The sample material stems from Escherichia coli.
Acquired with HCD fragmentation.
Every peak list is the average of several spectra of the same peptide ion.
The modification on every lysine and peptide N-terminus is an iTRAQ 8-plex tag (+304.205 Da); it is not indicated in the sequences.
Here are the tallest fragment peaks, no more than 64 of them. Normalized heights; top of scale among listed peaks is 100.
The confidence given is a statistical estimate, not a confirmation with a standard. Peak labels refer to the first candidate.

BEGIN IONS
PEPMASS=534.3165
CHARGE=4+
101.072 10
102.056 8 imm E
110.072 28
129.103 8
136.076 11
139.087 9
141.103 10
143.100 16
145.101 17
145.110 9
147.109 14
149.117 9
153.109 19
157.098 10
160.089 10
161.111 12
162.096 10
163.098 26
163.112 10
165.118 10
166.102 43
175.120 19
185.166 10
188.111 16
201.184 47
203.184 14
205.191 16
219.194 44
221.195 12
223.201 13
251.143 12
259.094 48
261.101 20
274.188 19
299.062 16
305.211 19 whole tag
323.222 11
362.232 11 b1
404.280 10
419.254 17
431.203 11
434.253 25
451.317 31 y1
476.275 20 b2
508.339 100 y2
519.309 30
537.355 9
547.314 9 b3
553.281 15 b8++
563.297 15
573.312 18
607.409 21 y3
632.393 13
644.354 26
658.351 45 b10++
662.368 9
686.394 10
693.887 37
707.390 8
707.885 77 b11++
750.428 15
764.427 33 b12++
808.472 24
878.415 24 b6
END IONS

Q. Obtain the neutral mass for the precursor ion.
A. Take the m/z, subtract 1.00728, multiply what remains by 4, and you get 2133.237 Da.

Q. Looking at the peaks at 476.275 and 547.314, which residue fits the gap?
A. The spacing comes out at 71.039. That corresponds to alanine (A), residue mass 71.037.

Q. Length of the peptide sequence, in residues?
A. 15 residues in total.

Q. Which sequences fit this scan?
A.
- GNASEDARPIVLVGK | 99%